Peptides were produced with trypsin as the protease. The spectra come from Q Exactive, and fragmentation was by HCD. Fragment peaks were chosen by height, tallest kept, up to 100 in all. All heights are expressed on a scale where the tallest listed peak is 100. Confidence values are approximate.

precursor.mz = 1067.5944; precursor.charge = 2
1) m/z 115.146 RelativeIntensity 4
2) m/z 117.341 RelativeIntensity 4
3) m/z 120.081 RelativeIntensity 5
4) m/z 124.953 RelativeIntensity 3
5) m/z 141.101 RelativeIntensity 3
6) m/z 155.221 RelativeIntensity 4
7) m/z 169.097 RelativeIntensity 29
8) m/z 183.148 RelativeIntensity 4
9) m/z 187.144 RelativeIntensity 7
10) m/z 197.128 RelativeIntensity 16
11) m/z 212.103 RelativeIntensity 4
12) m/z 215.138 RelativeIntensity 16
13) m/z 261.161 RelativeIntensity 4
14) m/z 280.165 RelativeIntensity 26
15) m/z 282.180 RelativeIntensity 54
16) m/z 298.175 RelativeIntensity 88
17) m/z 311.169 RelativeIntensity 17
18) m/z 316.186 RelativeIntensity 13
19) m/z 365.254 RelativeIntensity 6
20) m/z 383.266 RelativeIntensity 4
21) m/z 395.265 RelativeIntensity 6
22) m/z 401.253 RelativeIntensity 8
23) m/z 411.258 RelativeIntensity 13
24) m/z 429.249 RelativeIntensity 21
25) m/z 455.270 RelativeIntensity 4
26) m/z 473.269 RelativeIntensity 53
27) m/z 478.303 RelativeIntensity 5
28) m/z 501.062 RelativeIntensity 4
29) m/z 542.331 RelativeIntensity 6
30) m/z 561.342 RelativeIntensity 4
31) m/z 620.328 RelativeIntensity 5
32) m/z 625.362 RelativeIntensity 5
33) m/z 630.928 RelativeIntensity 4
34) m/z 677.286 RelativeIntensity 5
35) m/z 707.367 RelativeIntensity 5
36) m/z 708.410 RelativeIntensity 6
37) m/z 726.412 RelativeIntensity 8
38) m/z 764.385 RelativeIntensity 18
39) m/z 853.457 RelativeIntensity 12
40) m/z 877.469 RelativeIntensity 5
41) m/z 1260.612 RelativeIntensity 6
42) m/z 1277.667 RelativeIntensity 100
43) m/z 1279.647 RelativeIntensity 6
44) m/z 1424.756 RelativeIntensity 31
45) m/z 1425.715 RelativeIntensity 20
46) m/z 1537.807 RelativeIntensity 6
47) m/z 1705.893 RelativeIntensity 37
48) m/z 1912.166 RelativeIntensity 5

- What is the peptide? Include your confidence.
  - LTTLPALFPTTTIGSFPQTK, probability 0.99

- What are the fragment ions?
  120.081 [Imm-F], 141.101 [int. PA-CO], 169.097 [int. PA], 187.144 [a2], 197.128 [b2-H2O], 215.138 [b2], 282.180 [int. LPA], 298.175 [b3-H2O], 316.186 [b3], 395.265 [int. LPAL], 411.258 [b4-H2O], 429.249 [int. PALF], 473.269 [y4], 620.328 [y5], 707.367 [y6], 764.385 [y7], 853.457 [y16 2+], 877.469 [y8], 1277.667 [y12], 1424.756 [y13], 1537.807 [y14], 1705.893 [y16]

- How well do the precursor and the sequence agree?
  The theoretical value, m/z 1067.5934, yields a relative error of +1.0 ppm.

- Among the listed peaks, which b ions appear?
  b2 and b3.